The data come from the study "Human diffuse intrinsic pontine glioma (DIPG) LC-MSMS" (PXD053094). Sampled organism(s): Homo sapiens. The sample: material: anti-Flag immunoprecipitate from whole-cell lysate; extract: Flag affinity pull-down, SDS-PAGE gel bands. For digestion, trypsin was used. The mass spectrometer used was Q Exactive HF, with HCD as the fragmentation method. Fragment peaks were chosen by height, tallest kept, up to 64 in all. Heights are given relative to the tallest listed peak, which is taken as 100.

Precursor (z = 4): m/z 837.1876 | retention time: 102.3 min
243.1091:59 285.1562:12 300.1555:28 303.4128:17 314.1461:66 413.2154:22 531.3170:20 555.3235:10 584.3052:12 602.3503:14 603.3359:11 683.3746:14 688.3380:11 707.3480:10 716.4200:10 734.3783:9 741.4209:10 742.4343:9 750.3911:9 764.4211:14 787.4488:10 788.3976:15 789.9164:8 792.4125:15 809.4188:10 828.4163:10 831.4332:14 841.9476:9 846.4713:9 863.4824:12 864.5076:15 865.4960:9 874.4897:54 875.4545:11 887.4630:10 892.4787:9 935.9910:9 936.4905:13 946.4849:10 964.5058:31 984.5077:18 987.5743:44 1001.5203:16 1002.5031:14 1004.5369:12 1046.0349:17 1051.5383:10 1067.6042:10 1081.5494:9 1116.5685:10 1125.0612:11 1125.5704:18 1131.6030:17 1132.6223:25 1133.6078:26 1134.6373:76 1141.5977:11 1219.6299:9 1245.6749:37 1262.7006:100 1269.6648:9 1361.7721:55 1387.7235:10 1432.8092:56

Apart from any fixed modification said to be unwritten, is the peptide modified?
No, none to report.

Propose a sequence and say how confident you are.
DALVNAVVDSLSAYGSTVSNLQHSALMAPSSLK [confident, 99%]

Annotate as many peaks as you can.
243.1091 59 unknown
285.1562 12 internal-VNA
300.1555 28 b3
303.4128 17 unknown
314.1461 66 unknown
413.2154 22 unknown
531.3170 20 y5
555.3235 10 unknown
584.3052 12 b6
602.3503 14 y6
603.3359 11 unknown
683.3746 14 b7
688.3380 11 unknown
707.3480 10 unknown
716.4200 10 unknown
734.3783 9 unknown
741.4209 10 unknown
742.4343 9 unknown
750.3911 9 y22^3
764.4211 14 b8-H2O
787.4488 10 unknown
788.3976 15 unknown
789.9164 8 unknown
792.4125 15 y15^2
809.4188 10 unknown
828.4163 10 unknown
831.4332 14 unknown
841.9476 9 y16^2
846.4713 9 y8
863.4824 12 unknown
864.5076 15 unknown
865.4960 9 unknown
874.4897 54 unknown
875.4545 11 unknown
887.4630 10 unknown
892.4787 9 y17^2
935.9910 9 y18^2
936.4905 13 y18^2 iso1
946.4849 10 unknown
964.5058 31 y19^2
984.5077 18 b10
987.5743 44 unknown
1001.5203 16 unknown
1002.5031 14 unknown
1004.5369 12 y10
1046.0349 17 y20^2
1051.5383 10 unknown
1067.6042 10 unknown
1081.5494 9 y21^2
1116.5685 10 y22-NH3^2
1125.0612 11 y22^2
1125.5704 18 y22^2 iso1
1131.6030 17 unknown
1132.6223 25 unknown
1133.6078 26 unknown
1134.6373 76 unknown
1141.5977 11 y11
1219.6299 9 unknown
1245.6749 37 unknown
1262.7006 100 unknown
1269.6648 9 y12
1361.7721 55 unknown
1387.7235 10 unknown
1432.8092 56 unknown

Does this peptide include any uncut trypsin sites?
The peptide contains none.

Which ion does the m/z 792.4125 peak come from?
mz=792.4125; ion=y15^2; description=the last 15 residues (SNLQHSALMAPSSLK), charge 2+